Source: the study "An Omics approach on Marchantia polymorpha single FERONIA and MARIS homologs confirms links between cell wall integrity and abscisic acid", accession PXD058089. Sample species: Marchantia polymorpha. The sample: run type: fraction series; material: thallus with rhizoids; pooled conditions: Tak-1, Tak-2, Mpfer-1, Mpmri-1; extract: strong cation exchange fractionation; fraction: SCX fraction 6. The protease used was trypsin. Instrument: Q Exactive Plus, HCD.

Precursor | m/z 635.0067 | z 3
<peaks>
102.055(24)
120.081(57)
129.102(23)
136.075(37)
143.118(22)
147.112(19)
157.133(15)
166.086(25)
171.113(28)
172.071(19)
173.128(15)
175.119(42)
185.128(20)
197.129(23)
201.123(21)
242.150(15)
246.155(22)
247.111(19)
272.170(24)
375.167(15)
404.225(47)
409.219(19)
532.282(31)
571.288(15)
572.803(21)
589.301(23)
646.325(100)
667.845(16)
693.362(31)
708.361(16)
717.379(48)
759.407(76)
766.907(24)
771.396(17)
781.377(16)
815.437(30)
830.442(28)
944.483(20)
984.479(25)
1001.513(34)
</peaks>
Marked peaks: {"y1 +R": 175.12, "y2 +A": 246.16, "y4 +GT": 404.23, "y5 +Q": 532.28, "y6 +N": 646.33, "y7 +L": 759.41, "y8 +A": 830.44, "y9 +N": 944.48, "y10 +G": 1001.51, "b2 +VM[Oxidation]": 247.11, "b3 +Q": 375.17, "b5 +TI": 589.30, "y10-NH3": 984.48, "b5-H2O": 571.29, "b7-H2O": 771.40, "LG-CO internal": 143.12, "AL-CO internal": 157.13, "LG internal": 171.11, "GN internal": 172.07, "LS-CO internal": 173.13, "AL internal": 185.13, "LS internal": 201.12}
Interpretation: VM[Oxidation]QTILSLGNALNQGTAR, firm
Modified residues: oxidation on M2
Formula: C79H139N25O27S
Monoisotopic mass: 1901.9993 Da
Error: -0.5 ppm
Bonds covered: 12 of 17
Observed mass: 1901.998 Da
Residues whose order the peaks leave open: V1-M2, T4-I5, L6-L8, G15-T16